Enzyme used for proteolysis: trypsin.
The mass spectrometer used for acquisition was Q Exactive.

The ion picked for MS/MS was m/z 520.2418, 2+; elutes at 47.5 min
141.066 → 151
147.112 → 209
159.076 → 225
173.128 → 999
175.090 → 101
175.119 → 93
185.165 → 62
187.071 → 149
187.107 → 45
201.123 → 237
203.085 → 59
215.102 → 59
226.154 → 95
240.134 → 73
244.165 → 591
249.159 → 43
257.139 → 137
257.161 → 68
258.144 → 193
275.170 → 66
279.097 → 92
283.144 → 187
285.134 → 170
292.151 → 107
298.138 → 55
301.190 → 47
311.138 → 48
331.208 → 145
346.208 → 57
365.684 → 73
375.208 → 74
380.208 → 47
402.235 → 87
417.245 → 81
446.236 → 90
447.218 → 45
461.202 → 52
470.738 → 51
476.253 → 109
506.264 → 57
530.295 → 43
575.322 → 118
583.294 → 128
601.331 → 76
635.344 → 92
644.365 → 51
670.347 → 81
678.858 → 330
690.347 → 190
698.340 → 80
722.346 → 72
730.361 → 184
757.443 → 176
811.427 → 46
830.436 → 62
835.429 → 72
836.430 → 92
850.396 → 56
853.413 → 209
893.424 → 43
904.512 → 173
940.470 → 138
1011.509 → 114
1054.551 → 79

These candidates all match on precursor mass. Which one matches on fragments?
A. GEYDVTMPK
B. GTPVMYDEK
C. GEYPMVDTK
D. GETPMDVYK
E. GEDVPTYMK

Candidate A: GEYDVTMPK. Count of matched b and y ions: 8 for A, 2 for B, 4 for C, 3 for D and 3 for E.

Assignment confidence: secure, 98%
Peak labels:
y1	147.112
a2	159.076
b2	187.071
y2-H2O	226.154
y2	244.165
y3	375.208
y4	476.253
y5	575.322
y6	690.347
y7	853.413